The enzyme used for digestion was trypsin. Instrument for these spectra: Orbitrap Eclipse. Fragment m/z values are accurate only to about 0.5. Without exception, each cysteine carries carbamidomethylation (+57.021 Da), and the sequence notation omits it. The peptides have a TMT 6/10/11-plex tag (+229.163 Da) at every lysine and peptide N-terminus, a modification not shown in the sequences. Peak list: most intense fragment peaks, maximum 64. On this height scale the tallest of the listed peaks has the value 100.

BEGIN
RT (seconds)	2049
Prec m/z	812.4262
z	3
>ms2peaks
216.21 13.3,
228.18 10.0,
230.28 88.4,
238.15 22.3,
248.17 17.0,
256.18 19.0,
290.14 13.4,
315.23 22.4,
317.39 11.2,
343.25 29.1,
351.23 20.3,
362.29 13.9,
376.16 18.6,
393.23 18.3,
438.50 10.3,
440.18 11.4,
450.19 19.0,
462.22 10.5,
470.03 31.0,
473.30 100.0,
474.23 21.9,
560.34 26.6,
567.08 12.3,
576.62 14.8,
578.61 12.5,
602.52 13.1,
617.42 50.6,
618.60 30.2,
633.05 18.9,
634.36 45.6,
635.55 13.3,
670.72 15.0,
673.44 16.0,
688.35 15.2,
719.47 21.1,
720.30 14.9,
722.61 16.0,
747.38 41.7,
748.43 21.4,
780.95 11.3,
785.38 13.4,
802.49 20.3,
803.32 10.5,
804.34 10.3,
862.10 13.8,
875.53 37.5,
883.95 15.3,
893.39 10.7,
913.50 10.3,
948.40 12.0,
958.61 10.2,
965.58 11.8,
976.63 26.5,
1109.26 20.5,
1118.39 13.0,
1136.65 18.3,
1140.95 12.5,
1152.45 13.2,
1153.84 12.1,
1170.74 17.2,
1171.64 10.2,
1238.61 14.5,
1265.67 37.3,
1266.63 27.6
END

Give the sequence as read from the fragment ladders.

The uncharged mass of the precursor at m/z 812.4262 (3+) is 2434.257 Da.

From the C-terminus, the y series, with water plus one proton (19.018) as its origin:
y1 376.16: +357.14 = K(+229.16)
y2 473.30: +97.14 = P
y3 560.34: +87.04 = S
y4 617.42: +57.08 = G
y5 688.35: +70.93 = A
y6 802.49: +114.14 = N
y 1170.74: +368.25 = a gap, not read here
From the final y ion to the whole peptide (MH+): 1264.52 = a gap, not read here

b ladder from the N-terminus, baseline proton = 1.007:
b1 393.23: +392.22 = Y with the terminal +229.16
b2 450.19: +56.96 = G
b4 634.36: +184.17 = tentatively A + L/I, or P + S, order unknown
b5 747.38: +113.02 = L/I
b6 875.53: +128.15 = Q
b7 976.63: +101.10 = T
b8 1136.65: +160.02 = C(+57.02)
b9 1265.67: +129.02 = E

Combined: YG[gap 184.17]LQTCE[gap 368.25]NAGSPK. These steps give only the mass of each gap. Each L may be isoleucine.

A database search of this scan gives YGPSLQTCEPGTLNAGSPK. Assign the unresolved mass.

184.17 = PS (calculated 184.085)
368.25 = PGTL (calculated 368.206)
Total: 2434.257 Da calculated, 2434.257 Da from the precursor.

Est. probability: 0.99
Peaks accounted for: [(376.16, "y(1) +K"), (473.30, "y(2) +P"), (560.34, "y(3) +S"), (617.42, "y(4) +G"), (688.35, "y(5) +A"), (802.49, "y(6) +N"), (1170.74, "y(10)"), (780.95, "y(13) 2+ +TCE"), (393.23, "b(1) +Y"), (450.19, "b(2) +G"), (634.36, "b(4) +PS"), (747.38, "b(5) +L"), (875.53, "b(6) +Q"), (976.63, "b(7) +T"), (1136.65, "b(8) +C"), (1265.67, "b(9) +E"), (958.61, "b(7)-H2O"), (719.47, "a(5)"), (474.23, "y(2) 13C"), (635.55, "b(4) 13C"), (748.43, "b(5) 13C"), (803.32, "y(6) 13C"), (1171.64, "y(10) 13C"), (1266.63, "b(9) 13C")]